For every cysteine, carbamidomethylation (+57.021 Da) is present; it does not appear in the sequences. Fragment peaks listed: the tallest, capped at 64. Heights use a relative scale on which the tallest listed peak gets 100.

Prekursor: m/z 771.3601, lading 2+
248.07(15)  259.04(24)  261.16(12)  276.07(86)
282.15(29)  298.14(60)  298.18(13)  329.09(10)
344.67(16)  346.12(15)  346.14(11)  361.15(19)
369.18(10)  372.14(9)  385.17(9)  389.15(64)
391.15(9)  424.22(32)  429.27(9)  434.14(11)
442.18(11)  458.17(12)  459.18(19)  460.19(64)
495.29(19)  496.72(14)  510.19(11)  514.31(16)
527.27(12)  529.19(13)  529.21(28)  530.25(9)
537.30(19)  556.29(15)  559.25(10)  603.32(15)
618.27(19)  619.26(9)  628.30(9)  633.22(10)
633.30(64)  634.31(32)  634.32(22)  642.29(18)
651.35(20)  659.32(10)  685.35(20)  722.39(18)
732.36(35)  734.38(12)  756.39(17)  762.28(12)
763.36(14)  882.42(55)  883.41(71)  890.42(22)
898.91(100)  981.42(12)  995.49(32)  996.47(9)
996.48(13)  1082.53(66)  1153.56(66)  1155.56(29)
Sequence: DCIASICANLYNK (99%)
Error: +2.8 ppm; Intensity explained: 42%; Bonds covered: 10 of 12; Source protein: Beta-xylanase (Cthe_0912, A3DDW7); Protein positions: 405-417; Order taken from the database: D1-C2, N12-K13
Identified fragments: a2 at 248.07, y2 at 261.16, b2 at 276.07, int CAN at 346.12, a3 at 361.15, b3 at 389.15, y3 at 424.22, b4-H2O at 442.18, b4 at 460.19, b5-H2O at 529.21, y4 at 537.30, y5-NH3 at 634.32, b6-H2O at 642.29, y5 at 651.35, y6 at 722.39, y7 at 882.42, y8 at 995.49, y9 at 1082.53, y10 at 1153.56

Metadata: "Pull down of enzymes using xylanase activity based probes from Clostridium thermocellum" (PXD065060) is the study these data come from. The sample was sourced from Acetivibrio thermocellus DSM 2360. Conditions of this sample: strain: DSM 2360; material: secretome; medium: MTC medium with cellobiose. Digested with trypsin. Spectrometer: timsTOF HT.